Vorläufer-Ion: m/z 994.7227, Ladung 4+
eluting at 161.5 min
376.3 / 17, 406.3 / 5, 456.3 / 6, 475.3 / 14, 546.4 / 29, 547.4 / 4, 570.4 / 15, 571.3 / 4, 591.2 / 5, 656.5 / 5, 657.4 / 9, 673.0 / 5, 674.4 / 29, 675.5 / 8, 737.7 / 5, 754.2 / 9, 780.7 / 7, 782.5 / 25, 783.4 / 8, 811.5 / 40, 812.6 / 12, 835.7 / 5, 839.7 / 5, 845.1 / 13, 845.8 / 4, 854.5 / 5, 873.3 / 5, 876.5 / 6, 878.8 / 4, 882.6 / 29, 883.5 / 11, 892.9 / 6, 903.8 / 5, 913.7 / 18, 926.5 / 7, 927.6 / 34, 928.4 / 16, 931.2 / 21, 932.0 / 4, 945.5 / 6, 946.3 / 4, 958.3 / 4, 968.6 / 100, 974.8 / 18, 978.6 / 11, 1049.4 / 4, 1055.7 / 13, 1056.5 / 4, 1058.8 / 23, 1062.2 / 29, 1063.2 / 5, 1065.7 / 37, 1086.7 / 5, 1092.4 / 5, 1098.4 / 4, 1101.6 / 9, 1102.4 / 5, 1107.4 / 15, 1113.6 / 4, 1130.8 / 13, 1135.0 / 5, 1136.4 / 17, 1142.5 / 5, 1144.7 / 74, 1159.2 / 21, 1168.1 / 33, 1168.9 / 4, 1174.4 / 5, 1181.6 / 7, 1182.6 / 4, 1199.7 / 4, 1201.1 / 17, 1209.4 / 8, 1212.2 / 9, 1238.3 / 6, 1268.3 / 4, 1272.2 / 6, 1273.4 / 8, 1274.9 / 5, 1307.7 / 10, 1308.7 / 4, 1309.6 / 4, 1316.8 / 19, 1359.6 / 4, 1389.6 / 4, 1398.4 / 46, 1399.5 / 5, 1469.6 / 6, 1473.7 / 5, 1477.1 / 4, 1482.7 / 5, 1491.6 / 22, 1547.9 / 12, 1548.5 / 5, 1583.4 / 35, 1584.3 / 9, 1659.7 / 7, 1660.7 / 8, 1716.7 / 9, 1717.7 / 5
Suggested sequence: (tmt)-LINPDGSESGC(cam)GGWGHMMGDEGSAYWIAHQAVK(tmt) (99%)
PTMs: a TMT 6/10/11-plex tag on the N-terminus, carbamidomethylation on C11 and a TMT 6/10/11-plex tag on K33 | Monoisotopic mass: 3974.8544 Da | Precursor mass error: +1.8 ppm | Intensity explained: 68% | Cleavages seen: 24 of 32 | Protein's organism: Homo sapiens | Observed mass: 3974.862 Da
Peak assignments: y1 (376.3), y2 (475.3), y3 (546.4), y4 (674.4), y5 (811.5), y5^2 (406.3), y6 (882.6), y9^2 (673.0), y13^2 (845.1), y15^2 (931.2), y17^2 (1062.2), y18^2 (1130.8), y18^3 (754.2), y19^2 (1159.2), y25^3 (974.8), y28^3 (1065.7), y32^3 (1212.2), b2 (456.3), b3 (570.4), b5 (782.5), b7 (926.5), b8 (1055.7), b9 (1142.5), b10 (1199.7), b11 (1359.6), b13 (1473.7), b14 (1659.7), b15 (1716.7), b16^2 (927.6), b18^2 (1058.8), b20^2 (1144.7), b24^2 (1316.8), b25^2 (1398.4), b26^2 (1491.6), b27^2 (1547.9), b28^2 (1583.4), b29^3 (1101.6), b31^3 (1168.1), y4-18 (656.5), y4-17 (657.4), y7-17 (978.6), b24-18^2 (1307.7), y3 isotope (547.4), b3 isotope (571.3), y4 isotope (675.5), b5 isotope (783.4), y5 isotope (812.6), y6 isotope (883.5), b8 isotope (1056.5), b14 isotope (1660.7), b15 isotope (1717.7)

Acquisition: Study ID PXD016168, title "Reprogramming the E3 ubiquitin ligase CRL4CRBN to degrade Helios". The sample material stems from Homo sapiens. The study develops small-molecule molecular glues that reprogram the CRL4-CRBN E3 ligase to degrade the Treg transcription factor Helios. Global proteomics in Jurkat cells treated with DMSO (triplicate) or 1 µM of compound ALV1 or ALV2 for 4 hours assesses degradation selectivity, with all conditions multiplexed in one TMT 11-plex pool analysed as 24 fractions. Experimental condition: run type: fraction series; strain: Jurkat; material: cells; health: T-cell acute lymphoblastic leukemia cell line; time: 4 hours; tmt channels: vehicle (DMSO) x3, ALV1 1 µM, ALV2 1 µM; fraction: 3. Protein digestion was performed with trypsin. Spectra were recorded on Orbitrap Fusion Lumos using CID fragmentation. Expect fragment mass errors of up to 0.5 m/z.